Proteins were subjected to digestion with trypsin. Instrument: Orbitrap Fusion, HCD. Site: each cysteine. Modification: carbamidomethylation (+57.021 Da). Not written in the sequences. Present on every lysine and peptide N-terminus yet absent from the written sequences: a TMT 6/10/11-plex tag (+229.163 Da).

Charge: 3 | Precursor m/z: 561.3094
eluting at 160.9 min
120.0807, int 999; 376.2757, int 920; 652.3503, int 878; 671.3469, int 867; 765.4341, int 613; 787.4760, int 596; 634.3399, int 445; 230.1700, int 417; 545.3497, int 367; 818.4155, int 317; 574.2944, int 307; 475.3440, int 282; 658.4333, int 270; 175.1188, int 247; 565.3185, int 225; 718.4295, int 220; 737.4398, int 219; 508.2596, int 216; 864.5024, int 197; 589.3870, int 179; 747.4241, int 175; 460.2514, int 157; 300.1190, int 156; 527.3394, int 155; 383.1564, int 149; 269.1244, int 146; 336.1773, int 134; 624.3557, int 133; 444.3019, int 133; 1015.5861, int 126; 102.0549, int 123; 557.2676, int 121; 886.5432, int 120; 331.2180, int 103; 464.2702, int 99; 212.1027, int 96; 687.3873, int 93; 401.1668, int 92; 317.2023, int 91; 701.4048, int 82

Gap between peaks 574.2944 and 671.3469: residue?
The separation is 97.0525, consistent with proline (P) at residue mass 97.0528.

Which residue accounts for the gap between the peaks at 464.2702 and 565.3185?
For a gap of 101.0483, the match is threonine (T), with residue mass 101.0477.

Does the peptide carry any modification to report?
Modifications to report: none.

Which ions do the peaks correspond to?
y1 +R (175.1188), y4 +GVE (460.2514), y5 +N (574.2944), y6 +P (671.3469), y6^2+ (336.1773), y7 +F (818.4155), b1 +S (317.2023), b2 +F (464.2702), b3 +T (565.3185), b4 +S (652.3503), b5 +L (765.4341), b6 +V (864.5024), y5-NH3 (557.2676), b4-H2O (634.3399), b5-H2O (747.4241), a4 (624.3557), a5 (737.4398), internal PN (212.1027), internal PNG (269.1244), Imm-E (102.0549), Imm-F (120.0807), tag ion (230.1700)

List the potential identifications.
SFTSLVFPNGVER
Confidence: very strong

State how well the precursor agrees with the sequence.
We calculate m/z 561.3085, so the error is +1.5 ppm.

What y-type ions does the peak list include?
y1, y4, y5, y6 and y7.